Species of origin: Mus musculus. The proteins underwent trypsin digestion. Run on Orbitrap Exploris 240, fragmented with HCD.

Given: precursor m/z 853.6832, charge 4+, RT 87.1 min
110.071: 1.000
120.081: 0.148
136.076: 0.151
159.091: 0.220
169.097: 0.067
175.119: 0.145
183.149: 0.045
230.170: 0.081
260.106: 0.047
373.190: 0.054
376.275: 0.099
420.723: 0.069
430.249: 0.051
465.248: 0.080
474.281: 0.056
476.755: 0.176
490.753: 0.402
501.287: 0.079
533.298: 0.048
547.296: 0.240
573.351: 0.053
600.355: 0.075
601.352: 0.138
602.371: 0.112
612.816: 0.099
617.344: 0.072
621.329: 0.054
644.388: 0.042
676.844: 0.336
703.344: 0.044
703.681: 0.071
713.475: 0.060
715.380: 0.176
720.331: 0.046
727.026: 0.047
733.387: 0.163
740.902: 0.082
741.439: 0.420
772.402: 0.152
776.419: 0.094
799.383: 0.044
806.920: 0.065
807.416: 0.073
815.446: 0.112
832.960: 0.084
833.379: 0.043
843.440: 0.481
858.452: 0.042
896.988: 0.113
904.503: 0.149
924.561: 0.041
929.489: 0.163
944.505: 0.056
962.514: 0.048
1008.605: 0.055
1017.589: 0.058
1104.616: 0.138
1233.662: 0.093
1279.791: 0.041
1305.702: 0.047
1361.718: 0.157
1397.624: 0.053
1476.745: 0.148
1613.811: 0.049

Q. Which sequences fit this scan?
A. [TMT6plex]-AEAVDGAHLMQIFWHDGAESLYPAVWLR
Assignment confidence: almost certain, 99%

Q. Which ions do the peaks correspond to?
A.
175.119	y1
474.281	y3
573.351	y4
644.388	y5
741.439	y6
904.503	y7
1017.589	y8
1104.616	y9
1233.662	y10
1361.718	y12
1476.745	y13
1613.811	y14
430.249	b2
501.287	b3
600.355	b4
715.380	b5
772.402	b6
843.440	b7
490.753	b8^2+
547.296	b9^2+
612.816	b10^2+
676.844	b11^2+
733.387	b12^2+
806.920	b13^2+
703.344	b17^3+
727.026	b18^3+
815.446	a7
169.097	PA internal
260.106	MQ internal
373.190	LMQ internal
110.071	H immonium
120.081	F immonium
136.076	Y immonium
159.091	W immonium
230.170	tag ion
703.681	b17^3+ iso1
807.416	b13^2+ iso1

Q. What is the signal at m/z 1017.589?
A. The peak at m/z 1017.589 belongs to y8, i.e. the last 8 residues (LYPAVWLR), charge 1+.

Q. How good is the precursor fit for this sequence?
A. The mass error is -1.1 ppm, as the calculated m/z is 853.6841.

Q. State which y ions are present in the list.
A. y1, y3, y4, y5, y6, y7, y8, y9, y10, y12, y13 and y14.

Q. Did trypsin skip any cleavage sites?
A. No site was missed.